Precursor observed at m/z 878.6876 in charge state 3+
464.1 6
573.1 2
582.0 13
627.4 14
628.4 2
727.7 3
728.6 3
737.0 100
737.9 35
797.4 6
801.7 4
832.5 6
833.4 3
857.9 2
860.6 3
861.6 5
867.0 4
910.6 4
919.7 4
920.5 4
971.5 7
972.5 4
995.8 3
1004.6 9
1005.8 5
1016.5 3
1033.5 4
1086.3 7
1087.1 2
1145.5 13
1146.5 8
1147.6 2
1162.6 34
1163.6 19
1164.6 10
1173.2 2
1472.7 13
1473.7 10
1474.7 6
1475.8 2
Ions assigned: 464.1 y3; 582.0 b10^2; 627.4 y4; 628.4 y4+i; 737.0 y12^2; 797.4 y6; 832.5 b14^2; 857.9 y14^2; 867.0 b15-H2O^2; 910.6 b16-H2O^2; 919.7 b16^2; 920.5 b8; 971.5 y8; 972.5 y8+i; 1004.6 b18^2; 1016.5 b9-NH3; 1033.5 b9; 1086.3 b19^2; 1145.5 b10-NH3; 1146.5 b10-NH3+i; 1162.6 b10; 1163.6 b10+i; 1173.2 b20^2; 1472.7 y12; 1473.7 y12+i
Assignment: QRGESC(+57.02)SDLEPC(+57.02)DESSGLYC(+71.04)DR
Reliability: 40%
Alternatives: something unlisted (prob. 60%)

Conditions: Biological source: Homo sapiens. Sample details: material: carotid atherosclerotic plaque tissue; clinical group: carotid atherosclerosis; method: SDS-PAGE in-gel tryptic digest, label-free LC-MS/MS; fraction: gel band 11. Proteins were proteolysed with trypsin. Precursors were fragmented using CID. Fragments were measured at unit resolution, so match them within 0.5 m/z.